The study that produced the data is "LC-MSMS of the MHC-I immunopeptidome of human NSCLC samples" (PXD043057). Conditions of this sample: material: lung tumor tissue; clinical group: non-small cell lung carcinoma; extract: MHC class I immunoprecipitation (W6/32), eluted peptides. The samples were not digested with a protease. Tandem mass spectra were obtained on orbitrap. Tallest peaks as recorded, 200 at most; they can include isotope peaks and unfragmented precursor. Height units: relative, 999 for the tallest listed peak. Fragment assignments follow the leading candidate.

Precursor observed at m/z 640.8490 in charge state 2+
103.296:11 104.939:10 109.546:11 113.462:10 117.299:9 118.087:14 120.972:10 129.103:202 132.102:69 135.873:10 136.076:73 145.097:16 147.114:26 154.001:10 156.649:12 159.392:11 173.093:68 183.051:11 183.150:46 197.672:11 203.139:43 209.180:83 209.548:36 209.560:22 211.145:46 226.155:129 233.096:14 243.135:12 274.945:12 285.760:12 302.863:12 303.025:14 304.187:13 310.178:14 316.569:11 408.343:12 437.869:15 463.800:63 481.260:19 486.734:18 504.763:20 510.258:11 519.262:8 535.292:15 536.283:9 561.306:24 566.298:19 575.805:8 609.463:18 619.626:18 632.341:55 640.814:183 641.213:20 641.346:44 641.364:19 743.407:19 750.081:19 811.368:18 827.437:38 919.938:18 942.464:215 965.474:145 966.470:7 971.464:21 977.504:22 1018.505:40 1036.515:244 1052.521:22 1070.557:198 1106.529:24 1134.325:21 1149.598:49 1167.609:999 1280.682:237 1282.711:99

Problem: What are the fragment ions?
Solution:
y10+	1167.61
y8+	942.46
y9+	1070.56
int. PK	226.16
immonium Y	136.08
y1+	132.10
int. TA	173.09
p-NH3++	632.34
b10+	1149.60
b2+	211.15
a2+	183.15
y2+	203.14
y7+	827.44
b10-H2O++	566.30
int. TA-CO	145.10
int. KDYK	535.29
int. TM	233.10
y3+	304.19

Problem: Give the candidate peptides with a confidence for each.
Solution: IPKDYKTMTAL (99%)

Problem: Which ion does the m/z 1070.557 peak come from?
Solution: The ion observed at m/z 1070.557 is y9+. It represents the last 9 residues (KDYKTMTAL), charge 1+.

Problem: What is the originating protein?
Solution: cAMP-dependent protein kinase type I-beta regulatory subunit (PRKAR1B, P31321), residues 118 to 128.